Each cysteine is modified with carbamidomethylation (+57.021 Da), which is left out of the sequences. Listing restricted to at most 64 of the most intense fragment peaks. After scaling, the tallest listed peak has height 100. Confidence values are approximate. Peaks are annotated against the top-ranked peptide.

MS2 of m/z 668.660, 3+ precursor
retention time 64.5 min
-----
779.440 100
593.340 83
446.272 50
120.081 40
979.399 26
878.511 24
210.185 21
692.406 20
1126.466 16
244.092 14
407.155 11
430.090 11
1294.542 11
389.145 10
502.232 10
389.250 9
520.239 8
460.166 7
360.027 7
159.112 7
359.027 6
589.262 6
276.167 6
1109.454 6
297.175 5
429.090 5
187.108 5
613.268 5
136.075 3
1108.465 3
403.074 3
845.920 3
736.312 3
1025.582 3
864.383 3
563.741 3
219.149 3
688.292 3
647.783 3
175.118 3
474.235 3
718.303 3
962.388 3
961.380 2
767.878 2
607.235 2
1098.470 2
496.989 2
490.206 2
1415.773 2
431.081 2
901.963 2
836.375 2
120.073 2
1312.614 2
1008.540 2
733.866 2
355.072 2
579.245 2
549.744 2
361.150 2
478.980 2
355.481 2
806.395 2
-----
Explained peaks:
y1 175.118
y2 276.167
y3 389.250
y4 446.272
y5 593.340
y5 2+ 297.175
y6 692.406
y7 779.440
y8 878.511
y9 1025.582
b2 244.092
b3 407.155
b4 520.239
b6 736.312
b7 864.383
b8 979.399
b9 1126.466
y9-NH3 1008.540
y13-H2O 2+ 733.866
b3-H2O 389.145
b4-H2O 502.232
b5-H2O 589.262
b6-H2O 718.303
b8-H2O 961.380
b9-H2O 1108.465
b9-NH3 1109.454
b11-H2O 1294.542
a7 836.375
a9 1098.470
int VS-CO 159.112
int VS 187.108
int SEQD 460.166
immonium F 120.081
immonium Y 136.075
b8-H2O iso1 962.388
Proposed peptide: ENYLSEQDFVSVFGITR (prob. 0.99)
Molecular formula: C90H134N22O30; Monoisotopic mass: 2002.9636 Da; Backbone bonds with an ion: 14 of 16

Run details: Taxon: Homo sapiens. Proteolysis: trypsin. Frag. method: HCD.